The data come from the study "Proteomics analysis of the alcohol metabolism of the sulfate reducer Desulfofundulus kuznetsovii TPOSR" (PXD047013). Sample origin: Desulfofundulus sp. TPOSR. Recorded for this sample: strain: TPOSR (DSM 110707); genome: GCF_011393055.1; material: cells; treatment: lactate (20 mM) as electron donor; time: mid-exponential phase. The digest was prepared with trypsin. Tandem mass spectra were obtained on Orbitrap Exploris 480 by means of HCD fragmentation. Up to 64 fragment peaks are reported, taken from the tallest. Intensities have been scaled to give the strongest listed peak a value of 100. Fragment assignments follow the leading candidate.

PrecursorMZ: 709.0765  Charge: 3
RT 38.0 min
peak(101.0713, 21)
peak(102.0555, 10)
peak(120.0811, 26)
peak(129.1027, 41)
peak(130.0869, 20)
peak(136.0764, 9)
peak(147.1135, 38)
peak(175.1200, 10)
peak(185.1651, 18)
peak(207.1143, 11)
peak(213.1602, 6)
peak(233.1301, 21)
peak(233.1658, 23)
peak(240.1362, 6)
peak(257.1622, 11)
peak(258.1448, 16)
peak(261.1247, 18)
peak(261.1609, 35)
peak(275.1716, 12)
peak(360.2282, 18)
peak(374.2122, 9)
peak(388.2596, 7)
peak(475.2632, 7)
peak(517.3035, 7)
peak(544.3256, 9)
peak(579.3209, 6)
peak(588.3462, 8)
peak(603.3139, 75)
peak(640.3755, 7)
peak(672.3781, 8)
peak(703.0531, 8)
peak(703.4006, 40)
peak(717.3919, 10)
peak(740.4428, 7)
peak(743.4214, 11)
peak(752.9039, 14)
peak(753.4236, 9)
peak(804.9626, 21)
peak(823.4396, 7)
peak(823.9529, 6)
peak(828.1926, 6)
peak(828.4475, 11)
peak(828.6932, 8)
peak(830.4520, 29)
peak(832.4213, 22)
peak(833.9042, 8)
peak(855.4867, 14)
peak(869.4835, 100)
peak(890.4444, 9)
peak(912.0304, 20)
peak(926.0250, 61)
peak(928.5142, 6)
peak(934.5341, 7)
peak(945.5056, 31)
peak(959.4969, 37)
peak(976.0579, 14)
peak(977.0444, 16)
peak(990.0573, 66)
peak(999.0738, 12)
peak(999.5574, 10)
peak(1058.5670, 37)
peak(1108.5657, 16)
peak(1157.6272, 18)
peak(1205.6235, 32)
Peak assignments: 147.1135: y1 +K | 275.1716: y2 +Q | 388.2596: y3 +L | 517.3035: y4 +E | 928.5142: y15²⁺ | 640.3755: b10²⁺ | 740.4428: b12²⁺ +LS | 804.9626: b13²⁺ +E | 869.4835: b14²⁺ +E | 926.0250: b15²⁺ +L | 990.0573: b16²⁺ +Q | 129.1027: y1-H2O | 130.0869: y1-NH3 | 257.1622: y2-H2O | 258.1448: y2-NH3 | 828.4475: y7-H2O | 703.4006: precursor-NH3³⁺ | 101.0713: immonium Q | 102.0555: immonium E
Top candidate: IRLELQQLERLSEELQK
Certainty: 90%
Competing matches: n/a
Elemental formula: C92H161N27O30 | Calculated mass: 2124.1903 Da | Error: +8.2 ppm | Cleavages seen: 7 of 16 | Order not fixed by the main ion series: I1-R2, L3-R10, L11-S12
Apparently also in the isolation window: VIPYLDELTAGAR, charge 2, m/z 709.40; its peaks: 175.1200: y1 | 213.1602: b2 | 475.2632: y5 | 588.3462: y6 | 717.3919: y7 | 832.4213: y8 | 945.5056: y9 | 1108.5657: y10 | 1205.6235: y11